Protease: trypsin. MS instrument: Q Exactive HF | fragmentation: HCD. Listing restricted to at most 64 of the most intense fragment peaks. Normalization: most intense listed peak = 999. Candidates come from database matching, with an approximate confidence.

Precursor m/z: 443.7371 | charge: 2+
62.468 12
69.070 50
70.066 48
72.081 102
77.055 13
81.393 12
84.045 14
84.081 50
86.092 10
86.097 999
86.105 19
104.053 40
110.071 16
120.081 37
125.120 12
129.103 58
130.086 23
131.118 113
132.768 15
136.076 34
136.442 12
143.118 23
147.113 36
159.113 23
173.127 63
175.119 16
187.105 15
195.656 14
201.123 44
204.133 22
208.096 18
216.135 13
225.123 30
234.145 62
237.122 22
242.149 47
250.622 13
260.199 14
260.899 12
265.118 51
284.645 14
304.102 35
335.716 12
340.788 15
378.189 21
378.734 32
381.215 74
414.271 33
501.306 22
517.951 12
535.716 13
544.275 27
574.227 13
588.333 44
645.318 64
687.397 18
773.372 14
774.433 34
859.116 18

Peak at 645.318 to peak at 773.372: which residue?
The gap amounts to 128.054; the matching residue is glutamine (Q) at residue mass 128.059.

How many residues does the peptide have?
It contains 7 residues.

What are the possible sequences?
IQTYFSK
Match probability: 99%
Close rivals: -

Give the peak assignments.
86.097 -> imm(L/I) | 381.215 -> y(3) | 645.318 -> y(5) | 234.145 -> y(2) | 129.103 -> y(1)-H2O | 265.118 -> int. TY | 84.081 -> imm(K-NH3) | 242.149 -> b(2) | 120.081 -> imm(F) | 147.113 -> y(1) | 136.076 -> imm(Y) | 225.123 -> b(2)-NH3 | 544.275 -> y(4) | 130.086 -> y(1)-NH3 | 237.122 -> int. TY-CO | 378.189 -> y(6)-H2O^2+ | 84.045 -> imm(Q-NH3) | 773.372 -> y(6) | 216.135 -> y(2)-H2O

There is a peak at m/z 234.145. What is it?
The annotation at m/z 234.145 is y(2), which stands for the last 2 residues (SK), charge 1+.

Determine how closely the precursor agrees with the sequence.
The theoretical m/z is 443.7371, which gives an error of 0.0 ppm.